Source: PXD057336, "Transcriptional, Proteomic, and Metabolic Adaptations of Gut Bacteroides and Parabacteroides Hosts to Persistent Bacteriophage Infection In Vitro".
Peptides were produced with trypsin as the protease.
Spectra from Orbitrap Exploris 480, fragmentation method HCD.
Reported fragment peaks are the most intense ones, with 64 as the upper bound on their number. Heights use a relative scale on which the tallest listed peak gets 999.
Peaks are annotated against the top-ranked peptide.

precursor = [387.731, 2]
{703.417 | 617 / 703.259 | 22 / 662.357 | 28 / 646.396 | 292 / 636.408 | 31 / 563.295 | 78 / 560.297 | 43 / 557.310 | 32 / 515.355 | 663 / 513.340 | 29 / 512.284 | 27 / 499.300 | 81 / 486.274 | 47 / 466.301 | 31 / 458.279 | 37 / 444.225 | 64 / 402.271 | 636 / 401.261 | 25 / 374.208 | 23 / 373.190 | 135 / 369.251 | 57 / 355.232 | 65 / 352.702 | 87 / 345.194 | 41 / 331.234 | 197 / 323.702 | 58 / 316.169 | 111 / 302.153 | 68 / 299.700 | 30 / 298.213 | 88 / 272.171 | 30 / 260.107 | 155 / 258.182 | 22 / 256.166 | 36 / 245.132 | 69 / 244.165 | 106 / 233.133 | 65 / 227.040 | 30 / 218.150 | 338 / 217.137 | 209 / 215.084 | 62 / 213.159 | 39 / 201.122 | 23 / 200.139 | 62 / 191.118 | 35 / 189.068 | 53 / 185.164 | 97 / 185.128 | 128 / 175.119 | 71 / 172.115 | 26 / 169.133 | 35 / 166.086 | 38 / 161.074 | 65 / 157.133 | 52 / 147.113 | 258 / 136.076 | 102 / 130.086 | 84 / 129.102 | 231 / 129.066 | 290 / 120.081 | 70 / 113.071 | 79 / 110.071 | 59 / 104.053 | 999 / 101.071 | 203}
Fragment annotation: 147.113 [y1], 218.150 [y2], 331.234 [y3], 402.271 [y4], 515.355 [y5], 258.182 [y5^2], 646.396 [y6], 323.702 [y6^2], 703.417 [y7], 129.066 [b2], 260.107 [b3], 373.190 [b4], 444.225 [b5], 557.310 [b6], 129.102 [y1-18], 130.086 [y1-17], 200.139 [y2-18], 201.122 [y2-17], 101.071 [a2], 345.194 [a4], 157.133 [int. IA-28], 161.074 [int. GM-28], 185.128 [int. IA], 189.068 [int. GM], 217.137 [int. MI-28], 245.132 [int. MI], 256.166 [int. ALA], 298.213 [int. IAL], 302.153 [int. GMI], 316.169 [int. MIA], 369.251 [int. IALA], 104.053 [imm M]
Proposed peptide: AGMIALAK
How sure: 99%
Alternative assignments: none
Modified residues: none | Calculated monoisotopic mass: 773.4469 Da | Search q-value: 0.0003 | Precursor neutral mass: 773.447 Da